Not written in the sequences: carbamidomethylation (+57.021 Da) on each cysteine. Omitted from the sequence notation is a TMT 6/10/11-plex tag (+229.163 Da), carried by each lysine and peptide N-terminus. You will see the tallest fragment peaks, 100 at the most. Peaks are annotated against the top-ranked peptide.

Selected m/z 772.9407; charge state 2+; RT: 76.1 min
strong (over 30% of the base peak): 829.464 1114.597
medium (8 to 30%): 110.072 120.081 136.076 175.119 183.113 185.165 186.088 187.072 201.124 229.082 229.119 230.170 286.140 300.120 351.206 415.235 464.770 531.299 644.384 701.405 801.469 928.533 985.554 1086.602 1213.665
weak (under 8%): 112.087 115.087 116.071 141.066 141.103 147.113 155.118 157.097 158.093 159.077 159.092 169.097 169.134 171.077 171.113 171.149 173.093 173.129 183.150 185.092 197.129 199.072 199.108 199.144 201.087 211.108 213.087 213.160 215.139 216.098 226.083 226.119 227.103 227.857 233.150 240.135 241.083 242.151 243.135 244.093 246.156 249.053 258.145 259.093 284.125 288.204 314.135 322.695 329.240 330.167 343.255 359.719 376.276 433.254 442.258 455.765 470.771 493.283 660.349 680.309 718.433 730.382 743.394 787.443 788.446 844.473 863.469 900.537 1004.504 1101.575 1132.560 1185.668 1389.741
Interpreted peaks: 215.139 is y2-H2O, 230.170 is tag ion, 233.150 is y2, 286.140 is int. DLG, 329.240 is b1, 531.299 is b3, 644.384 is b4, 701.405 is b5, 801.469 is a6, 829.464 is b6, 844.473 is y8, 900.537 is a7, 928.533 is b7, 985.554 is b8, 1086.602 is a9, 1114.597 is b9, 1185.668 is a10, 1213.665 is b10
Candidate: VSDLGQVGEVVIT [99%]
PTMs: only the fixed ones; Formula: C65[13C]4H118N15[15N]O23; Mass error: +0.5 ppm; Share of listed intensity explained: 43%; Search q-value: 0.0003; From protein: Heat shock protein 60A (Hsp60A, O02649); Residues the ladder does not order: S2-D3, I12-T13

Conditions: Taxon: Drosophila melanogaster. iPOND (isolation of proteins on nascent DNA) coupled to TMT quantitative proteomics was used to identify replication fork-associated proteins in post-MZT Drosophila embryos and cultured S2 cells. EdU pulse-labelled samples were compared with thymidine chase controls across biological replicates multiplexed in one TMT experiment per system. Experimental condition: extract: iPOND streptavidin pull-down of EdU-labelled nascent chromatin; multiplexed conditions: EdU pulse and thymidine chase replicates. Enzymatic digestion was performed using trypsin. Fragmentation mode: HCD.